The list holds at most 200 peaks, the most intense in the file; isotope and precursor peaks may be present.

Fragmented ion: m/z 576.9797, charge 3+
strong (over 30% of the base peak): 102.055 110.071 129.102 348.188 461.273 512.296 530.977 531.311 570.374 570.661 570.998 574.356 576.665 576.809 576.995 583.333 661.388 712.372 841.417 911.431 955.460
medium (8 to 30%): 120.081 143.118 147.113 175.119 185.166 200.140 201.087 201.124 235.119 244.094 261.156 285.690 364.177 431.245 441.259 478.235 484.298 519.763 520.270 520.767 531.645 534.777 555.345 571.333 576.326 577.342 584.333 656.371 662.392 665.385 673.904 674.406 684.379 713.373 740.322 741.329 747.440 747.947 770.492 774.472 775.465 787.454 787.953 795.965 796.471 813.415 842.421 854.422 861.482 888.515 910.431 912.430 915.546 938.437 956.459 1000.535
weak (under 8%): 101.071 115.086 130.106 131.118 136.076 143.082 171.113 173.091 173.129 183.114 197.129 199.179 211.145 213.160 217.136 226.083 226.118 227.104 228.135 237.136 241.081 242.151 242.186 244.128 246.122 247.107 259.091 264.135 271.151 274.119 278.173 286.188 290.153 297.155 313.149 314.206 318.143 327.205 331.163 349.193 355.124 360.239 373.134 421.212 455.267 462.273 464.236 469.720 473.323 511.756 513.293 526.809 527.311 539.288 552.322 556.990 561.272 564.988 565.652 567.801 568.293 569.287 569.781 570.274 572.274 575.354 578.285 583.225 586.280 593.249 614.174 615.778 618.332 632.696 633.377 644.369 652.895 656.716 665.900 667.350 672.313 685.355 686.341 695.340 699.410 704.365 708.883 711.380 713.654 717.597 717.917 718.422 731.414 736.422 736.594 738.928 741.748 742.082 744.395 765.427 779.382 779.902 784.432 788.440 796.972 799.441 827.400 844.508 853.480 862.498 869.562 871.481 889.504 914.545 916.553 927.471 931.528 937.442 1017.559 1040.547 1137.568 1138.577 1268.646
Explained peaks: y1 +K = 147.113 | y2 +N = 261.156 | y3 +S = 348.188 | y4 +I = 461.273 | y5 +L = 574.356 | y6 +S = 661.388 | y7 +L = 774.472 | y8 +N = 888.515 | y9 +E = 1017.559 | b2 +NR = 271.151 | b4 +GL = 441.259 | b5 +A = 512.296 | b6 +A = 583.333 | b7 +E = 712.372 | b8 +E = 841.417 | b8 2+ = 421.212 | b9 +N = 955.460 | b9 2+ = 478.235 | b10 2+ +L = 534.777 | y1-H2O = 129.102 | y2-NH3 = 244.128 | y3-NH3 = 331.163 | y8-NH3 = 871.481 | y9-NH3 = 1000.535 | b9-H2O = 937.442 | b9-NH3 = 938.437 | b9-NH3 2+ = 469.720 | b11-H2O = 1137.568 | b11-H2O 2+ = 569.287 | b11-NH3 2+ = 569.781 | a5 = 484.298 | a7 = 684.379 | a9 = 927.471 | int. GLA = 242.151 | int. LSL = 314.206 | int. EEN-H2O = 355.124 | int. EEN = 373.134 | immonium E = 102.055 | y1-H2O isotope = 130.106 | y3 isotope = 349.193 | y4 isotope = 462.273 | y5 isotope = 575.354 | b6 isotope = 584.333 | y6 isotope = 662.392 | b7 isotope = 713.373 | b8 isotope = 842.421 | b9 isotope = 956.459 | b11-H2O isotope = 1138.577
Call: NRGLAAEENLSLISNK
Confidence: very strong
Close rivals: none close
Molecular formula: C72H125N23O26
Calculated mass: 1727.9166 Da
Error: +0.4 ppm
Backbone bonds with an ion: 13 of 15
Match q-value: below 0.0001
Protein: Uncharacterized protein (Amuc_1230, B2URH0)
Organism: Akkermansia muciniphila

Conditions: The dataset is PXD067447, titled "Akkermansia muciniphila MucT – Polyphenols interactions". Taxonomy: Akkermansia muciniphila ATCC BAA-835. Sample conditions: strain: MucT (ATCC BAA-835); material: cells; medium: basal medium; treatment: vehicle control; time: 21 h. The proteins were cleaved with trypsin. For these measurements the instrument was Orbitrap Exploris 480 and fragmentation was done by HCD.